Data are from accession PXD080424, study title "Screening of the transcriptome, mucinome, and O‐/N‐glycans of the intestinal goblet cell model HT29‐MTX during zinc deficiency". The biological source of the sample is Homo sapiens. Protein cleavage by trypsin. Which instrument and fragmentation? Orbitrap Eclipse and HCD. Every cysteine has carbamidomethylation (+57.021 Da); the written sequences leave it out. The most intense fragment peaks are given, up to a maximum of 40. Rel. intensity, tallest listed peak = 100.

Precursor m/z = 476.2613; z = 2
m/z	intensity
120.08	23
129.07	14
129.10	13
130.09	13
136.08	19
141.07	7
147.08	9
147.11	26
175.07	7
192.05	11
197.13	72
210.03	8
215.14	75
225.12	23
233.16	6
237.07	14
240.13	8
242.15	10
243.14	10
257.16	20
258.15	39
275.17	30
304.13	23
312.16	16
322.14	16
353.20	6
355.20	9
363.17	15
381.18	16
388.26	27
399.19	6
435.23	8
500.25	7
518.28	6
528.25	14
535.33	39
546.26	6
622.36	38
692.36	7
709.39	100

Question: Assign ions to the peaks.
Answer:
- 147.11: y1 +K
- 275.17: y2 +Q
- 388.26: y3 +I
- 535.33: y4 +F
- 622.36: y5 +S
- 709.39: y6 +S
- 355.20: y6++
- 243.14: b2 +EL
- 129.10: y1-H2O
- 130.09: y1-NH3
- 257.16: y2-H2O
- 258.15: y2-NH3
- 692.36: y6-NH3
- 225.12: b2-H2O
- 312.16: b3-H2O
- 399.19: b4-H2O
- 546.26: b5-H2O
- 215.14: a2
- 147.08: int SS-CO
- 175.07: int SS
- 242.15: int IQ
- 304.13: int SSF-H2O
- 322.14: int SSF
- 435.23: int LSSF
- 120.08: imm. F

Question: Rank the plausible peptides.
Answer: ELSSFIQK
Conf.: 0.99

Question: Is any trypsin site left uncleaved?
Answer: No, none.

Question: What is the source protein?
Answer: Vitamin D-binding protein (GC, Q3MHN5, Bos taurus), residues 394 to 401.

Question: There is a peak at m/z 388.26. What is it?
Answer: It is y3 at m/z 388.26: the last 3 residues (IQK), charge 1+.